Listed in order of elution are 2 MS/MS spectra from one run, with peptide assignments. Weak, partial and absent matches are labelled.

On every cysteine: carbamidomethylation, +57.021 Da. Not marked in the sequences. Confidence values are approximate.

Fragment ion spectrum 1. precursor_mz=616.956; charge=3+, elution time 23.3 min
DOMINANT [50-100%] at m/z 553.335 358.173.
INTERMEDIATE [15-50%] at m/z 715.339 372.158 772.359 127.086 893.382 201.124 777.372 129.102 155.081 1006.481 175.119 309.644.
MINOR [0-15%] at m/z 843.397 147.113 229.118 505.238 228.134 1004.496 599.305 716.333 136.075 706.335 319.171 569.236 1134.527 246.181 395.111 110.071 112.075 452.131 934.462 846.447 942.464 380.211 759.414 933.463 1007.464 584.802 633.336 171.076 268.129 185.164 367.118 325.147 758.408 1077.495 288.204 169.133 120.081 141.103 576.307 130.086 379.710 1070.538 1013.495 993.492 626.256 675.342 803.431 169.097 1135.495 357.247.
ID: GPP[+15.9949]GP[+15.9949]MGPP[+15.9949]GLAGPP[+15.9949]GESGR (0.35); else GPP[+15.9949]GPM[+15.9949]GPP[+15.9949]GLAGPP[+15.9949]GESGR (0.25)
Explained peaks for the first candidate:
a2: 127.086
b2: 155.081
internal-P[+15.9949]G: 171.076
y1: 175.119
b3: 268.129
y6++: 309.644
y3: 319.171
b4: 325.147
y7++: 358.173
y5: 505.238
b6: 569.236
b7: 626.256
y15++: 706.335
y7: 715.339
y8: 772.359
y9: 843.397
b10: 893.382
b11: 1006.481
y11: 1013.495
b12: 1077.495
b13: 1134.527

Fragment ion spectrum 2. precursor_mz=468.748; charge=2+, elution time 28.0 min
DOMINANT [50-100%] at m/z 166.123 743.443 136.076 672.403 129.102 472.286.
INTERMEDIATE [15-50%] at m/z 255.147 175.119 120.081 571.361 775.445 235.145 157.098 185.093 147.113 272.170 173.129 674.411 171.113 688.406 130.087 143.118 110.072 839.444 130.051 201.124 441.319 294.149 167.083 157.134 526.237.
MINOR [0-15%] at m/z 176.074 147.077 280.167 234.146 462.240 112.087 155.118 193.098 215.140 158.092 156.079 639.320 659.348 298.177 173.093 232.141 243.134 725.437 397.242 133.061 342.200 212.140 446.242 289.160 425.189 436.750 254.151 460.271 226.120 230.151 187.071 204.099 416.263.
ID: PSLLTMM[+15.9949]K (0.85); else PSLLTM[+15.9949]MK (0.10)
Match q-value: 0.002
Explained peaks for the first candidate:
y1-H2O: 129.102
y1-NH3: 130.087
y1: 147.113
a2: 157.098
b2-H2O: 167.083
b2: 185.093
y2-CH4SO: 230.151
b3-H2O: 280.167
y2: 294.149
b3: 298.177
y3: 425.189
precursor-CH4SO++: 436.750
y4-CH4SO: 462.240
y4: 526.237
y5: 639.320
y6-CH4SO: 688.406
y7-CH4SO: 775.445
y7: 839.444

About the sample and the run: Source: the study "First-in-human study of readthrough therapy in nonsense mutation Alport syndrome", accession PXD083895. The analysed material came from Homo sapiens. The sample: material: laser-microdissected glomeruli from FFPE kidney biopsy. Cleavage enzyme: trypsin. Recorded with HCD fragmentation (instrument: Orbitrap Fusion Lumos).